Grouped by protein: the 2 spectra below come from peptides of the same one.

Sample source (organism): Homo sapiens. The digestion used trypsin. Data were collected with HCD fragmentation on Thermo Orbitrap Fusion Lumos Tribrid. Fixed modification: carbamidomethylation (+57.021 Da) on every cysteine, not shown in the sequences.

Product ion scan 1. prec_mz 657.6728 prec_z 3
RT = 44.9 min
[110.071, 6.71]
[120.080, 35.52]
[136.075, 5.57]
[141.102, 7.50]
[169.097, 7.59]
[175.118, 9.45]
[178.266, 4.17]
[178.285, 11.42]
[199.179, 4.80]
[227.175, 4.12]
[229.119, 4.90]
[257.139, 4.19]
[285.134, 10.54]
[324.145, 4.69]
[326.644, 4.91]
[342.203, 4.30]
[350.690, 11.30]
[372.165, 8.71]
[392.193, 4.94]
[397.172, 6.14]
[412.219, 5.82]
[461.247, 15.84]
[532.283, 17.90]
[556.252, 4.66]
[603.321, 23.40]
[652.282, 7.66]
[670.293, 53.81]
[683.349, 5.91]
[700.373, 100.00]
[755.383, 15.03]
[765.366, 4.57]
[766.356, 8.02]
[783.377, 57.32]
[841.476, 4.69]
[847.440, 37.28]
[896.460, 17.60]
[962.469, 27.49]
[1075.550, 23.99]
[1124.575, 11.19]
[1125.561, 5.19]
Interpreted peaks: 175.12 -> y1, 461.25 -> y5, 532.28 -> y6, 603.32 -> y7, 700.37 -> y8, 350.69 -> y8++, 847.44 -> y9, 962.47 -> y10, 1075.55 -> y11, 285.13 -> b2, 372.17 -> b3, 556.25 -> b5, 670.29 -> b6, 783.38 -> b7, 392.19 -> b7++, 896.46 -> b8, 1124.58 -> b10, 683.35 -> y8-NH3, 652.28 -> b6-H2O, 326.64 -> b6-H2O++, 765.37 -> b7-H2O, 766.36 -> b7-NH3, 257.14 -> a2, 755.38 -> a7, 141.10 -> internal PA-CO, 169.10 -> internal PA, 199.18 -> internal II-CO, 227.18 -> internal II, 229.12 -> internal LD, 342.20 -> internal ILD, 412.22 -> internal PSNI, 110.07 -> immonium H, 120.08 -> immonium F
Hits:
#1 HFSPSNIILDFPAAGSAAR - almost certain, 99%

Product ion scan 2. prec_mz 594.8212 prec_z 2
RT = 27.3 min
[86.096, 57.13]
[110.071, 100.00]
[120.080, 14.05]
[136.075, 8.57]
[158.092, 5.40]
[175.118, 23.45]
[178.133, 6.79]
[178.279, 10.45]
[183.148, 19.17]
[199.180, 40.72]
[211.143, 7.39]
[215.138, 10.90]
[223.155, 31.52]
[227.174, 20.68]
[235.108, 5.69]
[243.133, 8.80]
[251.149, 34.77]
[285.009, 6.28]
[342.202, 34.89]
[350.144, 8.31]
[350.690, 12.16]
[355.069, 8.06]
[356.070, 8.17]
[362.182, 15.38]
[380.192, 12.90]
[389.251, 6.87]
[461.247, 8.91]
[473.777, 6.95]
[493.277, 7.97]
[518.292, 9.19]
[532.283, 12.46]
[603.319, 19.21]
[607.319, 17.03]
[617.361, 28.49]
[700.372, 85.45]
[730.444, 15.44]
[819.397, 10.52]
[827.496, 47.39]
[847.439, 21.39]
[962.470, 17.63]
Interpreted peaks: 175.12 -> y1, 461.25 -> y5, 532.28 -> y6, 603.32 -> y7, 700.37 -> y8, 350.69 -> y8++, 847.44 -> y9, 962.47 -> y10, 227.17 -> b2, 342.20 -> b3, 158.09 -> y1-NH3, 199.18 -> a2, 86.10 -> immonium L/I, 120.08 -> immonium F
Hits:
#1 ILDFPAAGSAAR - almost certain, 99%

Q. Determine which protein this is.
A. Sulfhydryl oxidase 1 (QSOX1, O00391).

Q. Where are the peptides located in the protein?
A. HFSPSNIILDFPAAGSAAR (534-552), ILDFPAAGSAAR (541-552).

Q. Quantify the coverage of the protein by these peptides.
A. Sequence coverage is 3% (19 of 747 residues).